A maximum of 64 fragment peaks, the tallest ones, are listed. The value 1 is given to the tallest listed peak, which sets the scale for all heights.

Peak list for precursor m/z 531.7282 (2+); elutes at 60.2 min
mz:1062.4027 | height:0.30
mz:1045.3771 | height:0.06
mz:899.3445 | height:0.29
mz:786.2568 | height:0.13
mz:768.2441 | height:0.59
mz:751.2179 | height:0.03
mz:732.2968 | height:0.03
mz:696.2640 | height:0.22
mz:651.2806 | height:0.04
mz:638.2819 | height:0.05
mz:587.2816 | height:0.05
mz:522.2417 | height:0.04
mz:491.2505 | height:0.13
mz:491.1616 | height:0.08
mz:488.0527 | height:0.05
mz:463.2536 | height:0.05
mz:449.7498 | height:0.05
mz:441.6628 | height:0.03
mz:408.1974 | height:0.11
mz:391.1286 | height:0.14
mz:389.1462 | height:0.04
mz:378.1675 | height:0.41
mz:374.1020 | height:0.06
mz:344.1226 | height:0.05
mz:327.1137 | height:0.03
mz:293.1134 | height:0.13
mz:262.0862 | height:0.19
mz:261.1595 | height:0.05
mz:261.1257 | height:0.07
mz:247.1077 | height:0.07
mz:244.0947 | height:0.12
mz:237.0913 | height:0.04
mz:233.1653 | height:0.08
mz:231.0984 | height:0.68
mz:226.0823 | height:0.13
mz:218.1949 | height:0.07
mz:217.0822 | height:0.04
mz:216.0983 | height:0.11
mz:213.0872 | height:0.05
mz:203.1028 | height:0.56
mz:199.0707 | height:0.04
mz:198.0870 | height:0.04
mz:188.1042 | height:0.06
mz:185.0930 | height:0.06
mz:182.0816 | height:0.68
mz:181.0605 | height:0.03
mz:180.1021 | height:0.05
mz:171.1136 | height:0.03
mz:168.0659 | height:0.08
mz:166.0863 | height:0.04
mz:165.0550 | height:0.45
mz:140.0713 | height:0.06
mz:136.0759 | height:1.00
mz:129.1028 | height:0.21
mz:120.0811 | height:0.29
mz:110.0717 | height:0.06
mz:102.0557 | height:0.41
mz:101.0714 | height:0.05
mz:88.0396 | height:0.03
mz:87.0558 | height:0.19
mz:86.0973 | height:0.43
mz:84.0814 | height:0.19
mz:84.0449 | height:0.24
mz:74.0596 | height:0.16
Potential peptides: {"TEFIM(ox)NEY": 0.98}
Theoretical neutral mass: 1061.4376 Da
Precursor mass error: +4.0 ppm
Matched intensity: 63%
Cleavages seen: 5 of 7
Protein: Cytoplasmic dynein 1 heavy chain 1 (DYNC1H1, Q14204)
Protein's organism: Homo sapiens
Neutral mass: 1061.442 Da
Order taken from the database: T1-E2, N6-E7
Fragment assignments:
a1	74.0596
immonium E-H2O	84.0449
immonium L/I	86.0973
immonium N	87.0558
immonium E	102.0557
immonium F	120.0811
immonium Y	136.0759
y1	182.0816
a2	203.1028
b2-H2O	213.0872
int NE-CO	216.0983
int NE-H2O	226.0823
b2	231.0984
int FI-CO	233.1653
int NE	244.0947
int IM(ox)	261.1257
int FI	261.1595
int M(ox)N	262.0862
y2-H2O	293.1134
b3	378.1675
int M(ox)NE	391.1286
int FIM(ox)	408.1974
a4	463.2536
b4	491.2505
int FIM(ox)N	522.2417
b5	638.2819

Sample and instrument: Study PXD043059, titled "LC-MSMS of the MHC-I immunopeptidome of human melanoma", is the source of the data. Organism of origin: Homo sapiens. The sample: extract: MHC class I immunoprecipitated peptides. Measurement was carried out with no protease digestion. Spectra from orbitrap.